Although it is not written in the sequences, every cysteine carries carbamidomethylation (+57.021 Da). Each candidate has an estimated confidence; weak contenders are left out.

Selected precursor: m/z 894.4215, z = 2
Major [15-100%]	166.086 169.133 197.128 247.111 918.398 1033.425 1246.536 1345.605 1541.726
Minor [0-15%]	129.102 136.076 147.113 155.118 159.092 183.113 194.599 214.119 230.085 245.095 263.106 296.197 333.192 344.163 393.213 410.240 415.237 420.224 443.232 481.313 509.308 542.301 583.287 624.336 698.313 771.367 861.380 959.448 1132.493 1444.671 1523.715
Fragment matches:
147.11  y1
333.19  y2
420.22  y3
583.29  y4
698.31  y5
861.38  y6
918.40  y7
1033.43  y8
1132.49  y9
1246.54  y10
1345.61  y11
1444.67  y12
1541.73  y13
771.37  y13++
247.11  b2
344.16  b3
443.23  b4
542.30  b5
129.10  y1-H2O
1523.72  y13-H2O
183.11  b2-CH4SO
415.24  a4
169.13  internal PV-CO
197.13  internal PV
214.12  internal VN
245.10  internal M[Oxidation]P
296.20  internal PVV
410.24  internal PVVN
509.31  internal PVVNV
624.34  internal PVVNVD
136.08  immonium Y
159.09  immonium W
Peptide call: VM[Oxidation]PVVNVDGYDYSWK
Chance of being right: 99%
PTMs: oxidation on M2; Theoretical neutral mass: 1786.8236 Da; Share of listed intensity explained: 69%; Cleavages seen: 13 of 14; Protein match: Carboxypeptidase B2 (CPB2, Q96IY4); Protein's organism: Homo sapiens

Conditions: Material from Homo sapiens was analysed. Recorded for this sample: extract: depleted plasma, basic reversed-phase peptide fraction; fraction: 1. Fragmentation method: HCD.